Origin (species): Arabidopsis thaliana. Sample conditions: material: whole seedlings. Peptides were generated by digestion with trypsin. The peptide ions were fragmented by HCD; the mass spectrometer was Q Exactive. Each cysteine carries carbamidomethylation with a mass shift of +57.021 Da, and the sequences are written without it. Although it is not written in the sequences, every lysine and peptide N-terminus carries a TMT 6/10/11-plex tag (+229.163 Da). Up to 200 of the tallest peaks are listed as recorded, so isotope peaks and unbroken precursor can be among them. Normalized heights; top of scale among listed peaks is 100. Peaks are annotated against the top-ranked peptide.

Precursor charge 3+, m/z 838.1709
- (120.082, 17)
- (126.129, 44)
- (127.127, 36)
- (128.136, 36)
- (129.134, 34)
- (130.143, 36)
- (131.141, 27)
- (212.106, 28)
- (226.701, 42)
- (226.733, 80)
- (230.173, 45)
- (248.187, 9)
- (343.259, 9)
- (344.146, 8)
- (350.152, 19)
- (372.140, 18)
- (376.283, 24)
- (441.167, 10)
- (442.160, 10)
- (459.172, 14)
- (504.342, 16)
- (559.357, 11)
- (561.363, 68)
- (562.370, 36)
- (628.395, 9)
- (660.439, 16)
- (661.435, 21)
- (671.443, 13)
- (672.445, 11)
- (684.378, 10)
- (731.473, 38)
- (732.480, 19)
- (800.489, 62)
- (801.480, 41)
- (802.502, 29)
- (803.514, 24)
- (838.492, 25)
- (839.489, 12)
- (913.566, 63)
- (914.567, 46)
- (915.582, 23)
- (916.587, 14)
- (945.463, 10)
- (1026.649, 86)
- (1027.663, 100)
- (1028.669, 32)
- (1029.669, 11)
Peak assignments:
376.283	y1
504.342	y2
561.363	y3
660.439	y4
731.473	y5
802.502	y6
915.582	y7
343.259	b1
671.443	b4
800.489	b5
913.566	b6
1026.649	b7
212.106	int. PN
372.140	int. PNC
459.172	int. PNCS
230.173	tag ion
126.129	reporter
127.127	reporter
128.136	reporter
129.134	reporter
130.143	reporter
131.141	reporter
562.370	y3 M+1
672.445	b4 M+1
732.480	y5 M+1
801.480	b5 M+1
803.514	y6 M+1
914.567	b6 M+1
916.587	y7 M+1
1027.663	b7 M+1
1028.669	b7 M+2
1029.669	b7 M+3
Rank 1: LSQIEIIPNCSILAAVGQK
How sure: 99%
Modified residues: only the fixed ones
Elemental formula: C106[13C]8H196N26[15N]2O32S
Calculated mass: 2511.4500 Da
Precursor mass error: +16.2 ppm
Share of listed intensity explained: 79%
Bonds covered: 12 of 18